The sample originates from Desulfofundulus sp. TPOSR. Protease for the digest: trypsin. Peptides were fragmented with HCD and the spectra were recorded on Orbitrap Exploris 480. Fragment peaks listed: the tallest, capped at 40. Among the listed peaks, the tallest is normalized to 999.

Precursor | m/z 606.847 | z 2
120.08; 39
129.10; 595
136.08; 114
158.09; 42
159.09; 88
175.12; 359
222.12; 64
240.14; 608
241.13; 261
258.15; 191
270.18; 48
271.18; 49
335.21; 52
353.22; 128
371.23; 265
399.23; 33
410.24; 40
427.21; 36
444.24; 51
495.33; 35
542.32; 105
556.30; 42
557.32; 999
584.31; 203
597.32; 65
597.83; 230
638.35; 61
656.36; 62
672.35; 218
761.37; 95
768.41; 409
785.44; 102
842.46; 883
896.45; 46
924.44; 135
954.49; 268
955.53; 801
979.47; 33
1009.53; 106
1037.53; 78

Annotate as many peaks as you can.
y1 = 175.12, y4 = 557.32, y5 = 672.35, y6 = 785.44, y7 = 842.46, y8 = 955.53, y9^2+ = 542.32, b3 = 371.23, b6 = 656.36, y1-NH3 = 158.09, y6-NH3 = 768.41, b2-H2O = 240.14, b3-H2O = 353.22, b4-H2O = 410.24, b6-H2O = 638.35, precursor-H2O^2+ = 597.83, int. IGLD = 399.23, immonium W = 159.09

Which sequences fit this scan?
EKIGLDPVWR
ID confidence: near certain

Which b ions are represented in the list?
b3 and b6.